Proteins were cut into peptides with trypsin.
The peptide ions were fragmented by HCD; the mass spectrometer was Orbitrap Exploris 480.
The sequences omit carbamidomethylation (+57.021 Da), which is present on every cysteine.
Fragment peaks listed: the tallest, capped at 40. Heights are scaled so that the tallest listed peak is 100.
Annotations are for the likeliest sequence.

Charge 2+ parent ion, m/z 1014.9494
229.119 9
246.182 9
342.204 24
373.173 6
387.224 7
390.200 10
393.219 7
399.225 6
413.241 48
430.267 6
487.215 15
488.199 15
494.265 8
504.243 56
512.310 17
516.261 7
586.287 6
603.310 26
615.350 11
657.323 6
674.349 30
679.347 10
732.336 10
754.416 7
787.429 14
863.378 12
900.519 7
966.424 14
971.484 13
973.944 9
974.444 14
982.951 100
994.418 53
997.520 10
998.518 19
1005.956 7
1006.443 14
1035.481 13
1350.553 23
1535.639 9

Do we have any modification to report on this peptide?
Yes. To report: oxidation on M16.

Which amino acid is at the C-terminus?
K = lysine.

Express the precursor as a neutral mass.
2027.884 Da. Working: subtract the proton mass 1.00728 from the m/z, then multiply by 2.

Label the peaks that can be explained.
{"y2": 246.182, "y3": 393.219, "y4-CH4SO": 430.267, "y4": 494.265, "b4": 516.261, "y6-CH4SO": 615.350, "y6": 679.347, "b6": 732.336, "b7": 863.378, "a8": 966.424, "y10-CH4SO": 971.484, "precursor-CH4SO^2+": 982.951, "b8": 994.418, "precursor-NH3^2+": 1006.443, "y10": 1035.481, "b12": 1350.553, "b14": 1535.639}

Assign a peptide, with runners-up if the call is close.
{"RVMESEMMPSGDGQTM[Oxidation]VK": "confident, 99%"}

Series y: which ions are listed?
y2, y3, y4, y6 and y10.

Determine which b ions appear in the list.
b4, b6, b7, b8, b12 and b14.

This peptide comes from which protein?
Sex-specific storage-protein 1 (SP1, P09179), residues 589 to 606 (shared; other genes: 1).

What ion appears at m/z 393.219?
m/z 393.219 is y3: the last 3 residues (MVK), charge 1+.